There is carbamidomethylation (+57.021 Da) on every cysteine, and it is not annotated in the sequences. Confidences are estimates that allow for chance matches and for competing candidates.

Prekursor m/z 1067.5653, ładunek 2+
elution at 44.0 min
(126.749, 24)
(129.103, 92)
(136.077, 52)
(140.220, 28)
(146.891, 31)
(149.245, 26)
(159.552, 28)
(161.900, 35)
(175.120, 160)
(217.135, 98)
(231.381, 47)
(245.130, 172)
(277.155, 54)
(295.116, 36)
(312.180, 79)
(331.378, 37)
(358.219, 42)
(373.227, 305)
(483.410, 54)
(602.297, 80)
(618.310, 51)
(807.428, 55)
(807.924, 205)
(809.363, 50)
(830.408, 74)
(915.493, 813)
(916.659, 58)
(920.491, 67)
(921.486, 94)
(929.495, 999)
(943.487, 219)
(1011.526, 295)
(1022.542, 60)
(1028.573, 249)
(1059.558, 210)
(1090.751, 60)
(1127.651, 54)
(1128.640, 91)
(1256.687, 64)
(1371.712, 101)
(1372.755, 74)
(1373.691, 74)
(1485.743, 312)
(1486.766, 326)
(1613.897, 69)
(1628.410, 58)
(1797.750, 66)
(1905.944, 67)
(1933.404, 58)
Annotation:
175.120,y1 +R
312.180,y2 +H
915.493,y7
1028.573,y8 +L
1127.651,y9 +V
1256.687,y10 +E
1371.712,y11 +D
1485.743,y12 +N
807.428,y13^2+ +K
929.495,y15^2+ +PF
277.155,b2 +LY
920.491,y15-H2O^2+
217.135,internal-PF-CO
245.130,internal-PF
373.227,internal-PFK
602.297,internal-PFKND
136.077,immonium Y
Top candidate: LYPFKNDEVLPVMYIHR (secure, 99%)
Modifications: none | Error: +3.7 ppm | Share of listed intensity explained: 58% | Bonds covered: 10 of 16 | From protein: Smad nuclear-interacting protein 1 (SNIP1, Q8TAD8) | Location: 261-277 | Taxon: Homo sapiens | Precursor neutral mass: 2133.116 Da | Order not fixed by the main ion series: L1-Y2, P3-F4, P11-I15

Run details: organism=Homo sapiens. Enzymatic digestion was performed using trypsin. The fragmentation method was HCD.